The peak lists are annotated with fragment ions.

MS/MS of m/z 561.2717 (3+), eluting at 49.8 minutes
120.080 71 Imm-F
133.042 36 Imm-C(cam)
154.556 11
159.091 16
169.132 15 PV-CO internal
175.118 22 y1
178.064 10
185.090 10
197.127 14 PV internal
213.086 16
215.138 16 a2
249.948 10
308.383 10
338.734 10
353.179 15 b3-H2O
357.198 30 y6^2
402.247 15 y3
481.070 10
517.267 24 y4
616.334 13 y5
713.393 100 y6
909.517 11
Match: EIQGFFSC(cam)PVDNLR
Estimated probability: 0.90
Precursor mass error: +0.2 ppm; Matched intensity: 77%; Bonds covered: 5 of 13; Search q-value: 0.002; Taxon: Caenorhabditis elegans; Precursor neutral mass: 1680.793 Da; Residues whose order the peaks leave open: E1-C8, N12-L13

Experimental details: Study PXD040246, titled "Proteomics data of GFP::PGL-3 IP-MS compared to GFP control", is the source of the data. The sample was sourced from Caenorhabditis elegans. Sample conditions: material: embryos; treatment: heat stress (26 °C); extract: GFP-Trap immunoprecipitation. Proteins were cut into peptides with trypsin. For these measurements the instrument was Orbitrap Exploris 480 and fragmentation was done by HCD.